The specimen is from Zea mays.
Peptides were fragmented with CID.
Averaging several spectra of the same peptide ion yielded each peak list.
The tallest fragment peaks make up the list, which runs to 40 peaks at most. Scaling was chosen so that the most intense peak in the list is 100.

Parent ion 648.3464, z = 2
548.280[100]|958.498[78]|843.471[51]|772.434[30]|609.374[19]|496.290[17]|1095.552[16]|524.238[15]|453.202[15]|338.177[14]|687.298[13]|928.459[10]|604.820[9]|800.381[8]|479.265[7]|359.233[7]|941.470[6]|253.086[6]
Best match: SIHDAYIHAIR
Match probability: 0.99
Modifications: none
Formula: C58H90N18O16
Backbone bonds with an ion: 8 of 10
Residues the ladder does not order: A9-R11
Peak annotations: y9²⁺ (548.280) | y8 (958.498) | y7 (843.471) | y6 (772.434) | y5 (609.374) | y4 (496.290) | y9 (1095.552) | b5 (524.238) | b4 (453.202) | b3 (338.177) | b6 (687.298) | y10²⁺ (604.820) | b7 (800.381) | y4-NH3 (479.265) | y3 (359.233) | y8-NH3 (941.470) | HD internal (253.086)